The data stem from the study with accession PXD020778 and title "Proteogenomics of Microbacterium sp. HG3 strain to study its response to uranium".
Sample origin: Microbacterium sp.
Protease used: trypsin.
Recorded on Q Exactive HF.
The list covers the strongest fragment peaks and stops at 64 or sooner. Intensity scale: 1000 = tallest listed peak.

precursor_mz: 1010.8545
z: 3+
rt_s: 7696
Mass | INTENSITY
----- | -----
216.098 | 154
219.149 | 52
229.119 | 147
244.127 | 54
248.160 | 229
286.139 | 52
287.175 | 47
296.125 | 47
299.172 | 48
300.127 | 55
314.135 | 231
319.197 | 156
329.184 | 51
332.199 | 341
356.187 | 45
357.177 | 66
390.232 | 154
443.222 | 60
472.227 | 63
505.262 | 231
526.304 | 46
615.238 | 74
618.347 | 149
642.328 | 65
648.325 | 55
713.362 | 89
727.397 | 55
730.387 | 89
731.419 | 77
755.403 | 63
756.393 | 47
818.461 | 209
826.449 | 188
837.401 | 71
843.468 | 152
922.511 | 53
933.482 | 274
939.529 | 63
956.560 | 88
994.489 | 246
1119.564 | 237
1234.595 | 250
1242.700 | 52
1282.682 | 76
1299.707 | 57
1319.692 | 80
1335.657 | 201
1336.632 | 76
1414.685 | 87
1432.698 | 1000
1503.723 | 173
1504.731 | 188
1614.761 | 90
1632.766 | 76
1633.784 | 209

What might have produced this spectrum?
1) ALFVNNALLSQAGVEAPTDWDSLLDAATK, probability 99%

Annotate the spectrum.
216.098: SQ internal | 229.119: VE internal | 244.127: y5-H2O++ | 248.160: y2+ | 286.139: GVE internal | 296.125: PTD-H2O internal | 299.172: NAL internal | 300.127: NNA internal | 314.135: PTD internal | 319.197: y3+ | 329.184: LSQ internal | 332.199: b3+ | 357.177: AGVE internal | 390.232: y4+ | 505.262: y5+ | 615.238: PTDWD internal | 618.347: y6+ | 642.328: b6-NH3+ | 713.362: b7-NH3+ | 730.387: b7+ | 731.419: y7+ | 818.461: y8+ | 826.449: b8-NH3+ | 843.468: b8+ | 933.482: y9+ | 939.529: b9-NH3+ | 956.560: b9+ | 994.489: y19++ | 1119.564: y10+ | 1234.595: y11+ | 1242.700: b12+ | 1282.682: b13-NH3+ | 1299.707: b13+ | 1335.657: y12+ | 1414.685: y13-H2O+ | 1432.698: y13+ | 1503.723: y14+ | 1504.731: y14+ M+1 | 1614.761: y15-H2O+ | 1632.766: y15+

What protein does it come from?
Solute-binding protein (MLI01_00560, A0A4Y4B0A1, Microbacterium maritypicum), residues 153 to 181.